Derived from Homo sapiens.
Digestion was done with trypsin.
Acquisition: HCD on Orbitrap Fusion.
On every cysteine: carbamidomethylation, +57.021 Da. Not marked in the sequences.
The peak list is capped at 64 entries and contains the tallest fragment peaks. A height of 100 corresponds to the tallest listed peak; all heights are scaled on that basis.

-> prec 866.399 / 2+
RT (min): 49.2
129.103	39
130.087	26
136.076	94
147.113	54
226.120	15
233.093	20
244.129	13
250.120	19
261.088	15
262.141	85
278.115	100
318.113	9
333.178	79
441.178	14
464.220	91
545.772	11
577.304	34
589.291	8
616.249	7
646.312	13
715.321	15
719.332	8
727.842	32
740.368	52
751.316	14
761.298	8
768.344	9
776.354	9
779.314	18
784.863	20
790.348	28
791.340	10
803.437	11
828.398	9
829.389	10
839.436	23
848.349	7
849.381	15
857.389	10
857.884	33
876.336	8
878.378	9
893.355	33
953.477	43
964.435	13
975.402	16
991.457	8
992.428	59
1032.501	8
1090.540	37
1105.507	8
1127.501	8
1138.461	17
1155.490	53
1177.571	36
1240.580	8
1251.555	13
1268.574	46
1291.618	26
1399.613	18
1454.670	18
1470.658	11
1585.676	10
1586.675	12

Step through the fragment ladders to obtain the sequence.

For the precursor at m/z 866.399 in charge state 2+, the neutral mass is 1730.783 Da.

With water plus a proton (19.018) as the starting point, the y ladder from the C-terminus reads:
y1 147.113: +128.095 = K
y2 262.141: +115.028 = D
y3 333.178: +71.037 = A
y4 464.220: +131.042 = M
y5 577.304: +113.084 = L/I
y6 740.368: +163.064 = Y
y7 839.436: +99.068 = V
y8 953.477: +114.041 = N
y9 1090.540: +137.063 = H
y10 1177.571: +87.031 = S
y11 1291.618: +114.047 = N
y12 1454.670: +163.052 = Y
From the last y ion to the whole peptide (MH+): 277.12 = possibly N + Y

The b ladder begins at 1.007 (a proton) and is read from the N-terminus:
b2 278.115: +277.108 = possibly N + Y
b3 441.178: +163.063 = Y
b? 779.314: +338.136 = a gap that this step does not resolve
b? 893.355: +114.041 = N
b? 992.428: +99.073 = V
b? 1155.490: +163.062 = Y
b? 1268.574: +113.084 = L/I
b? 1399.613: +131.039 = M
b? 1470.658: +71.045 = A
b? 1585.676: +115.018 = D
From the final b ion to the whole peptide (MH+ minus water): 128.10 = K

Putting the steps together: <gap 277.108>YNSHNVYLMADK. This is not a full sequence. Any L could be I.

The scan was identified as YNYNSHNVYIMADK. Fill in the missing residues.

- YN: calculated 277.106, observed 277.108
The whole peptide comes to 1730.772 Da, against 1730.783 measured.

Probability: 0.99
Fragment matches:
mz,ion
129.103,y_1-H2O
130.087,y_1-NH3
136.076,imm. Y
147.113,y_1
244.129,y_2-H2O
250.120,a_2
261.088,b_2-NH3
262.141,y_2
278.115,b_2
318.113,int MAD
333.178,y_3
441.178,b_3
464.220,y_4
545.772,y_9^2+
577.304,y_5
589.291,y_10^2+
646.312,y_11^2+
719.332,y_12-NH3^2+
727.842,y_12^2+
740.368,y_6
751.316,a_6
761.298,b_6-H2O
776.354,y_13-NH3^2+
779.314,b_6
784.863,y_13^2+
839.436,y_7
857.389,parent-H2O^2+
857.884,parent-NH3^2+
876.336,b_7-NH3
893.355,b_7
953.477,y_8
964.435,a_8
975.402,b_8-NH3
992.428,b_8
1090.540,y_9
1127.501,a_9
1138.461,b_9-NH3
1155.490,b_9
1177.571,y_10
1240.580,a_10
1251.555,b_10-NH3
1268.574,b_10
1291.618,y_11
1399.613,b_11
1454.670,y_12
1470.658,b_12
1585.676,b_13
1586.675,b_13 M+1